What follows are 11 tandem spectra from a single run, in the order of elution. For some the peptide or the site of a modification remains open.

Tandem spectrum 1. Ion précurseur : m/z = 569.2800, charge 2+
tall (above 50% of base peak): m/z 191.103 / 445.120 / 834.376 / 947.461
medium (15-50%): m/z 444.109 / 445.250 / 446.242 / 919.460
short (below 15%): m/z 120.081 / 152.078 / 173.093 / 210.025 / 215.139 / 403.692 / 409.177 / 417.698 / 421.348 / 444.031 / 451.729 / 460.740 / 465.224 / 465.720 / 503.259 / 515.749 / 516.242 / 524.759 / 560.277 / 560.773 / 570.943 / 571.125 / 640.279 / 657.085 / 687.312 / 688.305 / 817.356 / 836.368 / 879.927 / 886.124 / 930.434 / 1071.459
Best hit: NTGREEFLTA (prob. 0.75) or none of these (prob. 0.25)
Fragment ions: 120.081 is imm. F, 173.093 is y2-H2O, 191.103 is y2, 215.139 is internal LT, 409.177 is b7-NH3²⁺, 417.698 is b7²⁺, 465.224 is b8-H2O²⁺, 465.720 is b8-NH3²⁺, 503.259 is y9-H2O²⁺, 515.749 is b9-H2O²⁺, 516.242 is b9-NH3²⁺, 524.759 is b9²⁺, 560.277 is precursor-H2O²⁺, 560.773 is precursor-NH3²⁺, 687.312 is b6, 817.356 is b7-NH3, 834.376 is b7, 930.434 is b8-NH3, 947.461 is b8

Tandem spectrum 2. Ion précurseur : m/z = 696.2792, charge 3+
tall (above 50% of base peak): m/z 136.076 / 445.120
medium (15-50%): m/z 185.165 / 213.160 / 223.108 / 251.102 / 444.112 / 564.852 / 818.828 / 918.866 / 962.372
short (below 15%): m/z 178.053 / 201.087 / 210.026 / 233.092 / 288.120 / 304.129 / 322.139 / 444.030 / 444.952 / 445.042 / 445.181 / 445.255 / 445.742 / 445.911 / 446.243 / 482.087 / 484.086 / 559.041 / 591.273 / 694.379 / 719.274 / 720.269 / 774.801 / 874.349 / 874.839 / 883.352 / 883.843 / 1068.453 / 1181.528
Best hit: YSAEAQAMQHQCTCCQER (prob. 0.90)
Mods: none
Precursor error: +1.6 ppm
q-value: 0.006
Order taken from the database: A5-Q6, A7-R18
Fragment ions: 136.076 is imm. Y, 223.108 is a2, 233.092 is b2-H2O, 251.102 is b2, 288.120 is internal SAE, 304.129 is b3-H2O, 322.139 is b3, 719.274 is y12²⁺, 774.801 is y13-NH3²⁺, 818.828 is y14²⁺, 874.349 is y15-H2O²⁺, 874.839 is y15-NH3²⁺, 883.352 is y15²⁺, 918.866 is y16²⁺, 962.372 is y17²⁺

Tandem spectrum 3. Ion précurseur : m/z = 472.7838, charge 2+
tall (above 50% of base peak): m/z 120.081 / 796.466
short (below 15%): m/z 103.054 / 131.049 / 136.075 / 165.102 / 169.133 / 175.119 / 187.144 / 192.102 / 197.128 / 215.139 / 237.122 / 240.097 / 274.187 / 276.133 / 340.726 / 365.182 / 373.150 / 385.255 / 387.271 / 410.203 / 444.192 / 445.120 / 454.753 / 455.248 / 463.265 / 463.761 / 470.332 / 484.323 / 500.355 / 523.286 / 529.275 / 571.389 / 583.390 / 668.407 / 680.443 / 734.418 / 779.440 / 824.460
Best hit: YTPVVLPR (prob. 0.90)
Mods: none
Precursor error: +4.2 ppm
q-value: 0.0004
Order taken from the database: Y1-T2, L6-P7
Fragment ions: 136.075 is imm. Y, 175.119 is y1, 237.122 is a2, 340.726 is y6²⁺, 385.255 is y3, 484.323 is y4, 583.390 is y5, 680.443 is y6

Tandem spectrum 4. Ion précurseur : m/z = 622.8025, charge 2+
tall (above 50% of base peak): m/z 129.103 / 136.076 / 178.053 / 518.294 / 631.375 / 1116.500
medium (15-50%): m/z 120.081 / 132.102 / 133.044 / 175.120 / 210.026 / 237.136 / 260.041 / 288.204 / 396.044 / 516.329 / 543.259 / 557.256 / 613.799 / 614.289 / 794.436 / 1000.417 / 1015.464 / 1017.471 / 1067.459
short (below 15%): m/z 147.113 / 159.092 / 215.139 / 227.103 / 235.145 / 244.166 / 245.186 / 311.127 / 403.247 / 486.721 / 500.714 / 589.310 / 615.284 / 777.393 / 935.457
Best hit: KTC(+57.02)SVSEWII + a sodium ion in place of a proton (+21.982 Da) (site open) (prob. 0.40) or none of these (prob. 0.60)
Fragment ions: 132.102 is y1, 133.044 is imm. C(cam), 159.092 is imm. W, 245.186 is y2, 500.714 is b8²⁺, 557.256 is b9²⁺, 613.799 is precursor-H2O²⁺, 614.289 is precursor-NH3²⁺, 1000.417 is b8, 1116.500 is y9

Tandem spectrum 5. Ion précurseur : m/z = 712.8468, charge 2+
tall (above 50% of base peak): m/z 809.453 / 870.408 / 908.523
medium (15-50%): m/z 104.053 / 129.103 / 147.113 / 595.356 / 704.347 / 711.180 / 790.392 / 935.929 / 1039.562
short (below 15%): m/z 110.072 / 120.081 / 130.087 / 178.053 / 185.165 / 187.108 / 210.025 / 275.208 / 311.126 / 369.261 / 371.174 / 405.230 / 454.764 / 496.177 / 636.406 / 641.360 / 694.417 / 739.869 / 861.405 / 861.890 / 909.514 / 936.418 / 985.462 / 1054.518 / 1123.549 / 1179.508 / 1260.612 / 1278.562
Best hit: C(+57.02)PLLVDSEGWVK with a sodium ion in place of a proton (+21.982 Da); the site is not settled (prob. 0.30) or none of these (prob. 0.70)
Fragment ions: 129.103 is y1-H2O, 130.087 is y1-NH3, 147.113 is y1, 371.174 is b3, 704.347 is precursor-NH3²⁺, 936.418 is b8, 1054.518 is y9, 1179.508 is b10, 1278.562 is b11

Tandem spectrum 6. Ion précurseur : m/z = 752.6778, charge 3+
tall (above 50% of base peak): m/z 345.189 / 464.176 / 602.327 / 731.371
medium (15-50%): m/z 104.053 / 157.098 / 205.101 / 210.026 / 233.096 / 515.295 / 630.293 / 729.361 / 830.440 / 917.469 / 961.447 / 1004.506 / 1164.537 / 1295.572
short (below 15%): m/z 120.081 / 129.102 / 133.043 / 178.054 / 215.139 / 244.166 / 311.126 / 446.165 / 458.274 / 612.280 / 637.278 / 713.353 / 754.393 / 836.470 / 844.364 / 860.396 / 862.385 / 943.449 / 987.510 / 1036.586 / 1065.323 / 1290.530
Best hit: TMPSAC(+57.02)TLVMC(+57.02)SSVESGLP(+15.99)GR (prob. 0.70) or none of these (prob. 0.30)
Fragment ions: 104.053 is imm. M, 133.043 is imm. C(cam), 205.101 is a2, 215.139 is internal TL, 233.096 is b2, 345.189 is y3, 458.274 is y4, 515.295 is y5, 602.327 is y6, 630.293 is internal PSAC(+57.02)TL, 713.353 is y7-H2O, 731.371 is y7, 830.440 is y8, 844.364 is b8-H2O, 862.385 is b8, 917.469 is y9, 943.449 is b9-H2O, 961.447 is b9, 1004.506 is y10, 1164.537 is y11, 1295.572 is y12

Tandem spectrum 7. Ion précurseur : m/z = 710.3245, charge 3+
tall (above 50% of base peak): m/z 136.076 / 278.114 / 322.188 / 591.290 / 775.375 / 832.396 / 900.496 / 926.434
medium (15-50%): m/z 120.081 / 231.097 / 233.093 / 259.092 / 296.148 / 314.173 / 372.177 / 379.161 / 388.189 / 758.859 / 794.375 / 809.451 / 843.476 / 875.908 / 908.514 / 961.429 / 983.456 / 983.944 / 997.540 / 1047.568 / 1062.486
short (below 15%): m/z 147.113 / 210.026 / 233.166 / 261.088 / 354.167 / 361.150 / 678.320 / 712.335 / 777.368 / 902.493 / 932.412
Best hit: unassigned

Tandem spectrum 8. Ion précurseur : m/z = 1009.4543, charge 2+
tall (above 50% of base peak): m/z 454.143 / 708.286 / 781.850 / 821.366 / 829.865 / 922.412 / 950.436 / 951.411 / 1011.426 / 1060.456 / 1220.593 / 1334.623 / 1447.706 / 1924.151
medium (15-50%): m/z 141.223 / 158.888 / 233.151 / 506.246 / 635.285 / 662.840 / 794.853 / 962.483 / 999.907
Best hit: AYSQEEITQGFEETGDTL (prob. 0.90)
Mods: none
Precursor error: +7.0 ppm
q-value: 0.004
Order taken from the database: A1-E6, Q9-E12, T14-D16, T17-L18
Fragment ions: 233.151 is y2, 506.246 is y5, 635.285 is y6, 708.286 is b6, 821.366 is b7, 922.412 is b8

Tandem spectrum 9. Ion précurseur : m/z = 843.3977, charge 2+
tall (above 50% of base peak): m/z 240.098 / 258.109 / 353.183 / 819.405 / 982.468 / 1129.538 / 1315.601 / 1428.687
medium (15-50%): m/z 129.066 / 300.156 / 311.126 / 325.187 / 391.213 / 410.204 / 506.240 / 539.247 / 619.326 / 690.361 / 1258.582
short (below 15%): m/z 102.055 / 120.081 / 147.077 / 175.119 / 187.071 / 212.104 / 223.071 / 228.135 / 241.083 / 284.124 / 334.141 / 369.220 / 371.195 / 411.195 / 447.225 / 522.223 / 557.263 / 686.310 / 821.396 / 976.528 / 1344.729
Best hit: EQLGEFYEALDCLR (prob. 0.99)
Mods: none
Precursor error: +2.5 ppm
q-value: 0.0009
Order taken from the database: E1-Q2, C12-L13
Fragment ions: 102.055 is a1, 120.081 is imm. F, 175.119 is y1, 187.071 is internal GE, 240.098 is b2-H2O, 241.083 is b2-NH3, 258.109 is b2, 300.156 is internal LGE, 334.141 is internal GEF, 353.183 is b3-H2O, 371.195 is b3, 391.213 is y3, 410.204 is y7²⁺, 447.225 is internal LGEF, 506.240 is y4, 539.247 is b5-H2O, 557.263 is b5, 619.326 is y5, 686.310 is b6-H2O, 690.361 is y6, 819.405 is y7, 982.468 is y8, 1129.538 is y9, 1258.582 is y10, 1315.601 is y11, 1428.687 is y12

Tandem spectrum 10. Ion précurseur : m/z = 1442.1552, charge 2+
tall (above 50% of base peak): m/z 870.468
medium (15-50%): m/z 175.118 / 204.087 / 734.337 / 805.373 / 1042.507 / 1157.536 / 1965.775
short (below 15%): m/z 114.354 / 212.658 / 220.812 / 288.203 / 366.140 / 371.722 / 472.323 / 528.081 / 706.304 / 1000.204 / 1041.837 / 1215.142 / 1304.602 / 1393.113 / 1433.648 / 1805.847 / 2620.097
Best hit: VPSSYAEALC(+57.02)GLC(+57.02)GNFN(+0.98)GDPADDLALR (prob. 0.90)
Mods: carbamidomethylation on C10, carbamidomethylation on C13 and deamidation on N17
Precursor error: +3.7 ppm
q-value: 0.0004
Order taken from the database: V1-E7, L9-C10, G11-N15, G18-D19, P20-D23, L24-A25
Fragment ions: 175.118 is y1, 288.203 is y2, 472.323 is y4, 734.337 is b7, 805.373 is b8, 870.468 is y8, 1042.507 is y10, 1157.536 is y11, 1304.602 is y12, 1433.648 is precursor-NH3²⁺, 1805.847 is y17

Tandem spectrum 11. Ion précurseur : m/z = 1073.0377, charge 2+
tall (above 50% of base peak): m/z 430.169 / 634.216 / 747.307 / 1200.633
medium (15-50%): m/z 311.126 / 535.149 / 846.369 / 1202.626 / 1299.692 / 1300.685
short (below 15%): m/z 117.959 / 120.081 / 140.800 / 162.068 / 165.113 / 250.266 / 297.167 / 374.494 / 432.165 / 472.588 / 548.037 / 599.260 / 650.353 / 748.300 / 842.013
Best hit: C(+39.99)DFEVLVVPWQNSSQLLK (prob. 0.35) or none of these (prob. 0.65)
Fragment ions: 120.081 is imm. F, 535.149 is b4, 634.216 is b5, 650.353 is y11²⁺, 747.307 is b6, 846.369 is b7, 1200.633 is y10, 1299.692 is y11, 1300.685 is y11 13C

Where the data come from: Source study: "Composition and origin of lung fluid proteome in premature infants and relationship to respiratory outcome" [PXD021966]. The biological source of the sample is Homo sapiens. Sample conditions: material: tracheal aspirate; clinical group: intubated premature infant with lung injury. The proteins had been digested by trypsin. The instrument was Q Exactive, and the fragmentation method was HCD.